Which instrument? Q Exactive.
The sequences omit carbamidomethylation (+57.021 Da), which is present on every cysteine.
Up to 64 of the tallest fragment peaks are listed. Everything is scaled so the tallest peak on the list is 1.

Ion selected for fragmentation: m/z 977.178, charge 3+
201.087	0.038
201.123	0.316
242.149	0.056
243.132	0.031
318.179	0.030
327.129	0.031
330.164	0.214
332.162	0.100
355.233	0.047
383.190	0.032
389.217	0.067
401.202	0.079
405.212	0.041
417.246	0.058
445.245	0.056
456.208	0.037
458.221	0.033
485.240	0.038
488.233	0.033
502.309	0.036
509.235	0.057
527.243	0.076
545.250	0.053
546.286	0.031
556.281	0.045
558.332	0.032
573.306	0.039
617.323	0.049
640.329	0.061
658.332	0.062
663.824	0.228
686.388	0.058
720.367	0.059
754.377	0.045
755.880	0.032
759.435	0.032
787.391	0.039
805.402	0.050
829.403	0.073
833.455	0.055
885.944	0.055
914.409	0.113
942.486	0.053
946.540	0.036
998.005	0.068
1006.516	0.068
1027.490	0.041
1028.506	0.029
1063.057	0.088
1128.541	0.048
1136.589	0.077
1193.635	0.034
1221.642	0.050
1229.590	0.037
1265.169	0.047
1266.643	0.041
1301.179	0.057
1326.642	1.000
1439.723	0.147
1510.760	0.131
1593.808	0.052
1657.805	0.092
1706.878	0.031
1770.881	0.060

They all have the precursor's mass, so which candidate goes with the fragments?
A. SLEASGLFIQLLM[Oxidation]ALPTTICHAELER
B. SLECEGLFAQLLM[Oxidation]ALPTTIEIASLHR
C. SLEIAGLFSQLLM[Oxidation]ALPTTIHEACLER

A
Matching the b and y ions to the spectrum gives 31 for A, 2 for B and 19 for C.

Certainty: very strong, 99%
Fragment ions: {"y11": 1326.642, "b2": 201.123, "y11++": 663.824, "b3": 330.164, "y12": 1439.723, "y13": 1510.760, "y7": 914.409, "int. LM[Oxidation]A": 332.162, "y14": 1657.805, "y18++": 1063.057, "b4": 401.202, "y19++": 1136.589, "b6-H2O": 527.243, "y14++": 829.403, "y17-NH3++": 998.005, "y17++": 1006.516, "int. FIQ": 389.217, "b7": 658.332, "b7-H2O": 640.329, "y15": 1770.881, "y12++": 720.367, "y3": 417.246, "int. IQ": 242.149, "int. LLM[Oxidation]A": 445.245, "y15++": 885.944, "b6": 545.250, "y16++": 942.486, "y14-CH4SO": 1593.808, "y21++": 1221.642, "b8": 805.402, "y5": 617.323, "y9": 1128.541, "int. IQL": 355.233, "y22++": 1265.169, "y6": 754.377, "y8": 1027.490, "int. SGLF": 405.212, "b8-H2O": 787.391, "int. EA": 201.087, "y10": 1229.590, "b5": 488.233, "b4-H2O": 383.190, "y13++": 755.880, "y15-CH4SO": 1706.878, "int. LE": 243.132, "y4": 546.286, "int. GLF": 318.179, "y8 M+1": 1028.506}